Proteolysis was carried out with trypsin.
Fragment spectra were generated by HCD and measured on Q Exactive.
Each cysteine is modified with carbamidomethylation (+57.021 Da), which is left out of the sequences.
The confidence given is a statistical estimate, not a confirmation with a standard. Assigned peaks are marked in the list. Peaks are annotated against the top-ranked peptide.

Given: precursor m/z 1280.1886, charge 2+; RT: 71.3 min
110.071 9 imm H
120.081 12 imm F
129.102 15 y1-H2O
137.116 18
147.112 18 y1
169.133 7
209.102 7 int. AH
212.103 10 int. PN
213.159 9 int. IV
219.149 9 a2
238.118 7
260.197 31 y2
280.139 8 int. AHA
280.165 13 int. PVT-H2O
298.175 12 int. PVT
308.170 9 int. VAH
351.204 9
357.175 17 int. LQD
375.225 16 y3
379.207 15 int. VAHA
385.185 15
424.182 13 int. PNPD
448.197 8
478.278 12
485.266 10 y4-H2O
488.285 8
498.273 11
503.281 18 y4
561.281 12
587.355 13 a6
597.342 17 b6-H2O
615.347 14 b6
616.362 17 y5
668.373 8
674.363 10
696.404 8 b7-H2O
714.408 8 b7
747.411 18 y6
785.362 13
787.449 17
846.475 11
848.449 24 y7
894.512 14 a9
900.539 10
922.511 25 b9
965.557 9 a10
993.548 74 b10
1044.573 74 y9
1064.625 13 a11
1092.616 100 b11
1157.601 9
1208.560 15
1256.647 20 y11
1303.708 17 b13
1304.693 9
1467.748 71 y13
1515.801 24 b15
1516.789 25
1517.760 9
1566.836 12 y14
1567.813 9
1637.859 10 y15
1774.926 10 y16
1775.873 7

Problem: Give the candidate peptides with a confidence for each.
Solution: {"VFGPTIVAHAVPNPDPVTMLQDIK": "almost certain, 99%"}

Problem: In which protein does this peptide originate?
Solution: Rac GTPase-activating protein 1 (RACGAP1, Q9H0H5), residues 499 to 522.